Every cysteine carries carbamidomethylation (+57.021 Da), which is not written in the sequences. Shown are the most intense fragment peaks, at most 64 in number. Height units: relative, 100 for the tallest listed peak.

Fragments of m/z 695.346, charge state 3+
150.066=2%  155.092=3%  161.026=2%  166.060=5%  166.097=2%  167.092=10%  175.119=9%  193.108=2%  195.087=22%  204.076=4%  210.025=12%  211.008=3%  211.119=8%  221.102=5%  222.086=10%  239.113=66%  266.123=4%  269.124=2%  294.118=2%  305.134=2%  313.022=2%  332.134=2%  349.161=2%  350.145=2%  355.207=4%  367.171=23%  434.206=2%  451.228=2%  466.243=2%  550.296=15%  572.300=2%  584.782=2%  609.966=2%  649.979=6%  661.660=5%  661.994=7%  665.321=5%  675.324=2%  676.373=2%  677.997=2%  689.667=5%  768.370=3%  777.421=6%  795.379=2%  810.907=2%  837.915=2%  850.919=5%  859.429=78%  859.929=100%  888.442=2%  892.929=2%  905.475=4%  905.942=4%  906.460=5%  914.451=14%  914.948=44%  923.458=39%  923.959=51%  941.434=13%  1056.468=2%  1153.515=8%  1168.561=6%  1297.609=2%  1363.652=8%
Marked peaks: y1+ at 175.119 | y3+ at 451.228 | y4+ at 550.296 | y5+ at 665.321 | y7+ at 941.434 | y8+ at 1056.468 | y9+ at 1153.515 | y11+ at 1363.652 | y13++ at 810.907 | y14++ at 859.429 | y15++ at 923.458 | y16+++ at 661.660 | b2+ at 239.113 | b3+ at 367.171 | b10++ at 572.300 | y3-NH3+ at 434.206 | y14-NH3++ at 850.919 | y15-H2O++ at 914.451 | y15-NH3++ at 914.948 | b2-H2O+ at 221.102 | b3-H2O+ at 349.161 | b3-NH3+ at 350.145 | a2+ at 211.119 | prec-NH3+++ at 689.667 | int(HQ) at 266.123 | int(PTR) at 355.207 | y16+++ isotope at 661.994 | y14++ isotope at 859.929 | y15++ isotope at 923.959
Best hit: THQPTRPLPDFEDVFER (confidence 0.99)
Calculated mass: 2083.0123 Da
Explained intensity: 79%
Bonds covered: 12 of 16
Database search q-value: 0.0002
Measured neutral mass: 2083.016 Da
Order taken from the database: T5-R6, P7-L8, F11-E12, F15-E16

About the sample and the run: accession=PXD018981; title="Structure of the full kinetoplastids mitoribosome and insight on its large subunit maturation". Organisms in this study: Leishmania tarentolae and Trypanosoma cruzi cruzi. The protease here was trypsin. Acquisition instrument: Q Exactive.